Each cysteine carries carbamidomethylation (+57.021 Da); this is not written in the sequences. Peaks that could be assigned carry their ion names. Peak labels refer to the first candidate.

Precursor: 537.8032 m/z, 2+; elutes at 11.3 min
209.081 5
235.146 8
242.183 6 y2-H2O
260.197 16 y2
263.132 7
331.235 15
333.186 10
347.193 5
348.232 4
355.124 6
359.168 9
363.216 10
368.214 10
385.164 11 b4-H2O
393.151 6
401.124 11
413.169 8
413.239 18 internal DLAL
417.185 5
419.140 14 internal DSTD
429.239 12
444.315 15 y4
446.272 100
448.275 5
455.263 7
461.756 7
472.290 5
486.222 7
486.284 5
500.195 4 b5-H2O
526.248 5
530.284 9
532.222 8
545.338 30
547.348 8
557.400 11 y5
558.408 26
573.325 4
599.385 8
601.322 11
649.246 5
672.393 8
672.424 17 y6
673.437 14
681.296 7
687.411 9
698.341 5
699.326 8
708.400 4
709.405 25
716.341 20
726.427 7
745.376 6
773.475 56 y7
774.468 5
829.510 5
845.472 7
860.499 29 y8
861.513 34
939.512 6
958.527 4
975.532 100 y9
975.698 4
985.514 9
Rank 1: VDSTDLALLK - confident
Mods: none
Chemical formula: C47H83N11O17
Theoretical neutral mass: 1073.5968 Da
Precursor mass error: -4.6 ppm
Explained intensity: 35%
Bond coverage: 7 of 9
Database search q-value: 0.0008
Organism: Acetivibrio thermocellus
Neutral mass: 1073.592 Da

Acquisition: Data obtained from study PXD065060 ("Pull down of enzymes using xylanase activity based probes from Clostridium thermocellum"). Organism: Acetivibrio thermocellus DSM 2360. Sample details: strain: DSM 2360; material: secretome; medium: MTC medium with cellobiose. Cleavage enzyme: trypsin. The mass spectrometer was timsTOF HT.